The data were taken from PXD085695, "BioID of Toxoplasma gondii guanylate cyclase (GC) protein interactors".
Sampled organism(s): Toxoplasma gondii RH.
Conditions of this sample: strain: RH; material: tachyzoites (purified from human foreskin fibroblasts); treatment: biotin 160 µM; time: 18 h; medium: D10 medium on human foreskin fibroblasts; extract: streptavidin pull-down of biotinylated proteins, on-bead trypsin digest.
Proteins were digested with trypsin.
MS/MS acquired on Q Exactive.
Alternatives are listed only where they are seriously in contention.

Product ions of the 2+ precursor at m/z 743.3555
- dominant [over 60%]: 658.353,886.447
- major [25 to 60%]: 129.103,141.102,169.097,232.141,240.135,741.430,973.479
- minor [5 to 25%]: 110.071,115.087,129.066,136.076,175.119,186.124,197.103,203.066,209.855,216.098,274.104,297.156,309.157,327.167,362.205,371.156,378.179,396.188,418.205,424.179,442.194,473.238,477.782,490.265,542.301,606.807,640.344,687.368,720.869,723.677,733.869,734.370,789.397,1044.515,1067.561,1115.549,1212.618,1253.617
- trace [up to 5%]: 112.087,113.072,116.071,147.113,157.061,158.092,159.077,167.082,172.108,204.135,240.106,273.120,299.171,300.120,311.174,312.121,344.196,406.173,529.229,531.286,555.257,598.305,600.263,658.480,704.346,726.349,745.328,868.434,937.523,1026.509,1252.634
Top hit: SDAPAASPMPAQGTGK
Reliability: near certain
Alternatives: none close
Formula: C61H100N18O23S
Calculated mass: 1484.6929 Da
Mass error: +2.4 ppm
Matched intensity: 52%
Bond coverage: 12 of 15
Fragment assignments:
y1-18: 129.103
y1: 147.113
y2-18: 186.124
b2: 203.066
y2: 204.135
int GTG: 216.098
int APA: 240.135
b3: 274.104
int PAQ: 297.156
int APAA: 311.174
int PAAS: 327.167
y4-18: 344.196
y4: 362.205
b4: 371.156
b5-18: 424.179
b5: 442.194
y5-17: 473.238
y5: 490.265
int PAASPM: 555.257
b7: 600.263
y13(2+): 606.807
y7-18: 640.344
y7: 658.353
y8: 789.397
y9-18: 868.434
y9: 886.447
y10: 973.479
y11-18: 1026.509
y11: 1044.515
y12: 1115.549
y13: 1212.618